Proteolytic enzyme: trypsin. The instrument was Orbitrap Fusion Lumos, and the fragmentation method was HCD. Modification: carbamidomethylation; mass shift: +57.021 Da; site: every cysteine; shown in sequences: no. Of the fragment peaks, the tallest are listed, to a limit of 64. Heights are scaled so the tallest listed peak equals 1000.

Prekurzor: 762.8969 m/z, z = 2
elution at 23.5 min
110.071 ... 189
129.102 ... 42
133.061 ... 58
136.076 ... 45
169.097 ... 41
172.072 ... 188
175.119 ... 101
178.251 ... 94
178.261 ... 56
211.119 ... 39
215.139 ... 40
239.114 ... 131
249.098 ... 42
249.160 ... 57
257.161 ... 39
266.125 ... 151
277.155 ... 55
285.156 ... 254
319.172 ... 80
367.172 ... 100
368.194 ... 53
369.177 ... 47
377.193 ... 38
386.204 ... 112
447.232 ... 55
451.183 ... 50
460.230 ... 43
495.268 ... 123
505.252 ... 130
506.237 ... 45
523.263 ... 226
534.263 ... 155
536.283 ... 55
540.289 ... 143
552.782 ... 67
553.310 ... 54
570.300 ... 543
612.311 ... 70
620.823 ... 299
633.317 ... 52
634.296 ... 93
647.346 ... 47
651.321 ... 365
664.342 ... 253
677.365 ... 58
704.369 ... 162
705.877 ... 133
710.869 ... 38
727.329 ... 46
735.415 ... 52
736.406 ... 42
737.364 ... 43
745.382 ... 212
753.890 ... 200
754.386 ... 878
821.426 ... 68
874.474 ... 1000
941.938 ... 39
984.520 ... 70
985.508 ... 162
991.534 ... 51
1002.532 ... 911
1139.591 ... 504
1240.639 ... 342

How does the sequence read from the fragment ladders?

The precursor has m/z 762.8969 and charge 2+, which gives a neutral mass of 1523.779 Da.

We read the y series from the C-terminus, starting from water plus a proton (19.018):
y1 175.119: +156.101 = R
y3 319.172: +144.053 = a gap consistent with G + S
y4 447.232: +128.060 = Q
y5 534.263: +87.031 = S
y6 647.346: +113.083 = L/I
y7 704.369: +57.023 = G
y9 874.474: +170.105 = a gap consistent with A + V, or G + L/I
y10 1002.532: +128.058 = Q
y11 1139.591: +137.059 = H
y12 1240.639: +101.048 = T
MH+ - last y ion: 284.15 = a gap consistent with Q + R

We read the b series from the N-terminus, starting from a proton (1.007):
b2 172.072: +171.065 = a gap consistent with G + N
b3 285.156: +113.084 = L/I
b4 386.204: +101.048 = T
b5 523.263: +137.059 = H
b6 651.321: +128.058 = Q
b8 821.426: +170.105 = a gap consistent with A + V, or G + L/I
b10 991.534: +170.108 = a gap consistent with A + V, or G + L/I

These singly charged ions give only part of the sequence: [171.065]LTHQ[170.105]GLSQ[144.053]R. L = Leu or Ile.

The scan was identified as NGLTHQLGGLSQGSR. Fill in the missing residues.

The gap of 171.065 is NG, calculated 171.064.
The gap of 170.105 is LG, calculated 170.106.
The gap of 144.053 is GS, calculated 144.053.
The peptide's calculated mass is 1523.780 Da.

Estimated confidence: almost certain
Matched peaks:
ion	m/z
y9	874.474
y10	1002.532
prec-17^2	754.386
y11^2	570.300
y11	1139.591
b6	651.321
y12	1240.639
y12^2	620.823
b3	285.156
b5	523.263
prec-18^2	753.890
imm(H)	110.071
b2	172.072
y7	704.369
y10-17	985.508
y5	534.263
internal HQ	266.125
y14^2	705.877
internal TH	239.114
b5-18	505.252
a5	495.268
b4	386.204
y1	175.119
internal THQ	367.172
b6-17	634.296
y3	319.172
y10-18	984.520
y12-17^2	612.311
b8	821.426
y13^2	677.365
y4	447.232
b4-18	368.194
b6-18	633.317
b10	991.534
b4-17	369.177
y6	647.346
b5-17	506.237
internal LT	215.139
a3	257.161
internal TH-28	211.119